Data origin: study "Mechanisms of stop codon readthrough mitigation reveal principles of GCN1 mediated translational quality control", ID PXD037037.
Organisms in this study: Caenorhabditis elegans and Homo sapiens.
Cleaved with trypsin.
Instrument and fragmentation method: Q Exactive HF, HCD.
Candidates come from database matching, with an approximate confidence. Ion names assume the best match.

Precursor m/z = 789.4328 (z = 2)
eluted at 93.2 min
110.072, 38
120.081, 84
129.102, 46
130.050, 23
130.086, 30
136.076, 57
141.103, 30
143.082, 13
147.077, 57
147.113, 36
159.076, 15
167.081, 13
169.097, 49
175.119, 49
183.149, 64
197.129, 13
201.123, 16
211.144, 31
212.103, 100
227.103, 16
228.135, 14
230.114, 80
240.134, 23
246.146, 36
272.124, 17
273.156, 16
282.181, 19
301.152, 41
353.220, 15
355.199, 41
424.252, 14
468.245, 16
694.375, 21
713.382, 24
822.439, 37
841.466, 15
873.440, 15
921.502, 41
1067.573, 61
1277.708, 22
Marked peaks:
| m/z | ion |
|---|---|
| 147.077 | y1 +Q |
| 246.146 | y2 +V |
| 713.382 | y6 |
| 1067.573 | y9 +PEK |
| 1277.708 | y11 +PI |
| 159.076 | b2 +AS |
| 230.114 | b3 +A |
| 301.152 | b4 +A |
| 130.050 | y1-NH3 |
| 228.135 | y2-H2O |
| 212.103 | b3-H2O |
| 273.156 | a4 |
| 240.134 | int(AAP) |
| 282.181 | int(API) |
| 353.220 | int(AAPI) |
| 355.199 | int(PEK) |
| 468.245 | int(PEIQ) |
| 694.375 | int(PEKPEI) |
ID: ASAAPIPEKPEIQVQ (firm, 99%)
Modified residues: none | Formula: C70H116N18O23 | Precursor mass error: +3.2 ppm | Source protein: Ribosome-binding protein 1 (tcc-1, Q9GRZ9) | Position in protein: 104-118 | Taxon: Caenorhabditis elegans | Precursor neutral mass: 1576.851 Da | Order taken from the database: A1-S2, P5-I6, P7-K9, P10-Q13